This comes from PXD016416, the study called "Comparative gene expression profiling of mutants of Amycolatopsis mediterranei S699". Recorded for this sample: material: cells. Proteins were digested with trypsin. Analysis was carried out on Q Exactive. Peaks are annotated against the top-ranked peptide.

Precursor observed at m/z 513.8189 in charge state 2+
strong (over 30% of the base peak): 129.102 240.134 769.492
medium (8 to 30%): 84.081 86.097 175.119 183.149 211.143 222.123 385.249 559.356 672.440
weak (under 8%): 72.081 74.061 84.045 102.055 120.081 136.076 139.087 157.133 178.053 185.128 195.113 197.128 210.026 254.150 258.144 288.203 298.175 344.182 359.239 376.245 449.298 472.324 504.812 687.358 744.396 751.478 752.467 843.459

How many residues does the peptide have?
9 residues in total.

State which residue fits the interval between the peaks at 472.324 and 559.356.
Gap 87.032: serine (S), residue mass 87.032.

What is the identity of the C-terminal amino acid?
Arginine, symbol R.

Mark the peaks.
ion	m/z
y1+ +R	175.12
y2+ +L	288.20
y3+ +A	359.24
y4+ +I	472.32
y5+ +S	559.36
y6+ +L	672.44
y7+ +P	769.49
y7++	385.25
y8++ +K	449.30
b2+ +EK	258.14
y7-H2O+	751.48
y7-NH3+	752.47
y7-H2O++	376.25
b2-H2O+	240.13
a1+	102.06
precursor-H2O++	504.81
internal-IA-CO	157.13
internal-PL-CO	183.15
internal-IA	185.13
internal-PL	211.14
internal-PLS	298.18
imm E-H2O	84.05
imm K-NH3	84.08
imm L/I	86.10

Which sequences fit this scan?
1. EKPLSIALR: 99%

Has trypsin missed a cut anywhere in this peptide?
It has none.

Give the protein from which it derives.
DNA-directed RNA polymerase subunit omega (rpoZ, A0A9R0NVG1), residues 68 to 76.

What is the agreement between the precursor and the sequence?
Theoretical m/z = 513.8189, thus error = -0.1 ppm.

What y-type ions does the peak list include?
y1, y2, y3, y4, y5, y6, y7 and y8.